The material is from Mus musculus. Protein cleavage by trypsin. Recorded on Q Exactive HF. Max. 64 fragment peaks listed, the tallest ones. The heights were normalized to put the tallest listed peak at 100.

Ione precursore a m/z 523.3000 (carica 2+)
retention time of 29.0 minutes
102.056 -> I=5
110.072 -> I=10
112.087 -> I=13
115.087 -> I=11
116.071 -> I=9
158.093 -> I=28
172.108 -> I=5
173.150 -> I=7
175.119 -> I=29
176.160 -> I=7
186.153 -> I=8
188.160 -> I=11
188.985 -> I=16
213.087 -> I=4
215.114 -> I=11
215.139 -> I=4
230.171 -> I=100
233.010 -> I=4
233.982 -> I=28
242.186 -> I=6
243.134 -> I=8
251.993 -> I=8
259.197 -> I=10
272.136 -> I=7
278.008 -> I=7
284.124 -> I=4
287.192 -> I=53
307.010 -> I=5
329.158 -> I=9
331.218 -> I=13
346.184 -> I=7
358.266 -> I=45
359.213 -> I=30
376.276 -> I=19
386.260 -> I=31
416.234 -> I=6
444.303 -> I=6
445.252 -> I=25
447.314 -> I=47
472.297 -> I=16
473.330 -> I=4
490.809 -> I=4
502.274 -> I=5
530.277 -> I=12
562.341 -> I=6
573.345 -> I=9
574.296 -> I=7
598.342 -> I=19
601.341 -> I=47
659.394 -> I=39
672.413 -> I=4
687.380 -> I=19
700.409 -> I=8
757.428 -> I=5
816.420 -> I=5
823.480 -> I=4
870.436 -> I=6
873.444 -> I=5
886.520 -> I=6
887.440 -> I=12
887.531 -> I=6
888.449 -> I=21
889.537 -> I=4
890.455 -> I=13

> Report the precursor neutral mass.
1044.585 Da, found by subtracting 1.00728 from the m/z and multiplying the difference by 2.

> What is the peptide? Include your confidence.
(tmt)-EIEVGGGR
P(correct): 99%

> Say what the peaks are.
230.171 = tag ion | 601.341 = b3 | 359.213 = b1 | 175.119 = y1 | 158.093 = y1-NH3 | 445.252 = y5 | 687.380 = y7 | 472.297 = b2 | 331.218 = a1 | 112.087 = imm. R-NH3 | 215.114 = y2-NH3 | 573.345 = a3 | 329.158 = y4-NH3 | 700.409 = b4 | 346.184 = y4 | 574.296 = y6 | 272.136 = y3-NH3 | 444.303 = a2 | 757.428 = b5 | 102.056 = imm. E | 672.413 = a4